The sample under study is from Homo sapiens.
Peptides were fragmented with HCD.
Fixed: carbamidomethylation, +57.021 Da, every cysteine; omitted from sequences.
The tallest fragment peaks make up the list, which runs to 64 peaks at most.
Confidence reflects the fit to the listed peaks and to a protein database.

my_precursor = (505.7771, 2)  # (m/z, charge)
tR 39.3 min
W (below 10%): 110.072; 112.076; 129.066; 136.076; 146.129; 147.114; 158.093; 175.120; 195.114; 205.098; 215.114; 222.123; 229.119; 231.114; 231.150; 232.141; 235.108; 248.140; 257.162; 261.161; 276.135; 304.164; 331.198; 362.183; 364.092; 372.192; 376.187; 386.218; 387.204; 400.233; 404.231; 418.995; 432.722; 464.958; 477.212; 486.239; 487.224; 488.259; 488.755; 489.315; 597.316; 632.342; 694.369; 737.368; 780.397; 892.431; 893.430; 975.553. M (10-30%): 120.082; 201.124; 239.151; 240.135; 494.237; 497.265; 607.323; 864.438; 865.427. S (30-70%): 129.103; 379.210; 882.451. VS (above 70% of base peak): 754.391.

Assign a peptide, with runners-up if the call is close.
KQFLDFGR
Confidence: very high

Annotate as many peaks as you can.
120.082 [imm(F)], 158.093 [y1-NH3], 175.120 [y1], 201.124 [internal LD-CO], 205.098 [internal FG], 215.114 [y2-NH3], 229.119 [internal LD], 232.141 [y2], 239.151 [b2-H2O], 240.135 [b2-NH3], 248.140 [internal QF-CO], 257.162 [b2], 261.161 [internal FL], 276.135 [internal QF], 304.164 [y5++], 362.183 [y3-NH3], 376.187 [internal FLD], 379.210 [y3], 386.218 [b3-H2O], 387.204 [b3-NH3], 404.231 [b3], 432.722 [y7-H2O++], 477.212 [y4-NH3], 494.237 [y4], 497.265 [prec-NH3++], 607.323 [y5], 632.342 [b5], 737.368 [y6-NH3], 754.391 [y6], 864.438 [y7-H2O], 865.427 [y7-NH3], 882.451 [y7]